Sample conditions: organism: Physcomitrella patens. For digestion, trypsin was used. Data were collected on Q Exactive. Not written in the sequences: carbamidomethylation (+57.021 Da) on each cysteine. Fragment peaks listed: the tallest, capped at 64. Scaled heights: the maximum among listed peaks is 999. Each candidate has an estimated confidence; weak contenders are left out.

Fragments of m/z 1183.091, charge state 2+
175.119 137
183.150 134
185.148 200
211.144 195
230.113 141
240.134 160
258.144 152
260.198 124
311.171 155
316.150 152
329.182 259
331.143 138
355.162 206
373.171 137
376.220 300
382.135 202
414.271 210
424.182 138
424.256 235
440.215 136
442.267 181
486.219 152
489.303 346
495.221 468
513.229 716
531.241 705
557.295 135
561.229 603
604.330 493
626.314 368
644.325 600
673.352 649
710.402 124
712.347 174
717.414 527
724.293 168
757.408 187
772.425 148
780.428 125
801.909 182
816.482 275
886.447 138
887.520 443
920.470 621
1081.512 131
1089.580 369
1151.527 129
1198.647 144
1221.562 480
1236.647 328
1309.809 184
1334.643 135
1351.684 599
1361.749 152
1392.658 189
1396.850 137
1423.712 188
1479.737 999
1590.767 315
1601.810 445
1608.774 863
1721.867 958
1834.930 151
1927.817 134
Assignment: SDLGSAIIEGADFSDAVLDLTQK [0.99]
PTMs: none | Formula: C102H165N25O39 | Theoretical neutral mass: 2364.1697 Da | Intensity explained: 57% | Backbone bonds with an ion: 15 of 22 | Source protein: Thylakoid lumenal protein TL20.3, chloroplastic (LOC112274597, A0A2K1ISF1) | Precursor neutral mass: 2364.167 Da
Interpreted peaks:
230.113 TQ internal
258.144 y(2)-NH3
316.150 b(3)
329.182 LGSA internal
355.162 b(4)-H2O
373.171 b(4)
376.220 y(3)
489.303 y(4)
513.229 b(6)-H2O
531.241 b(6)
604.330 y(5)
626.314 b(7)-H2O
644.325 b(7)
717.414 y(6)
757.408 b(8)
816.482 y(7)
886.447 b(9)
887.520 y(8)
1089.580 y(10)
1236.647 y(11)
1334.643 y(12)-NH3
1351.684 y(12)
1479.737 y(14)
1590.767 y(15)-H2O
1608.774 y(15)
1721.867 y(16)
1834.930 y(17)